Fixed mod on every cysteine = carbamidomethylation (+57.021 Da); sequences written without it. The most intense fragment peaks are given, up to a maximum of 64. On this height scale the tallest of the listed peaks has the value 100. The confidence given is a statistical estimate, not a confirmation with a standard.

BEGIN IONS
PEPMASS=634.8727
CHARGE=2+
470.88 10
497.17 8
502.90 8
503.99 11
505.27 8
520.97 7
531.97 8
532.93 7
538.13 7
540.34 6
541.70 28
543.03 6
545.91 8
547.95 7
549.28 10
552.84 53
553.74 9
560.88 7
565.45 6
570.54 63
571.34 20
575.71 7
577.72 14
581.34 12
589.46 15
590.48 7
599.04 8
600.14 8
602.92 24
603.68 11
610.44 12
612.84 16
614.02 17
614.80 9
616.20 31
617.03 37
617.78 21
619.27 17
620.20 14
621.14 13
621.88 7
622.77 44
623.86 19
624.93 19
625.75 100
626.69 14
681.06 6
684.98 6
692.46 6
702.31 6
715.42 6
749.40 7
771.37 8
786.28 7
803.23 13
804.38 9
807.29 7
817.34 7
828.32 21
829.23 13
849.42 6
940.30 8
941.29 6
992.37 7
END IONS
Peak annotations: 470.88 = y8 2+, 549.28 = b6-H2O, 625.75 = precursor-H2O 2+
Candidate sequences:
- SVAAHTVVLLMK [98%]
Modifications: none
Molecular formula: C57H101N15O15S
Calculated mass: 1267.7322 Da
Mass error: -1.1 ppm
Matched intensity: 13%
Cleavages seen: 1 of 11
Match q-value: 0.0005
Source protein: 2-C-methyl-D-erythritol 2,4-cyclodiphosphate synthase (KP509_09G095200, A0A8T2UAK2)
Position in protein: 229-240
Order taken from the database: S1-A4, H5-K12

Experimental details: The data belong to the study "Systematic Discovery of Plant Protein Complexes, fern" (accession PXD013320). Sample: Ceratopteris richardii. Native protein complexes of fern (Ceratopteris richardii) frond extract were separated by size exclusion chromatography to profile co-fractionating proteins. Runs are consecutive fractions of a single separation, with no treatment comparison. Sample conditions: run type: fraction series; material: frond extract; extract: native extract, size exclusion chromatography. Digestion protease: trypsin. The peptides were measured on Orbitrap Fusion. MS2 resolution: low (0.5 m/z tolerance).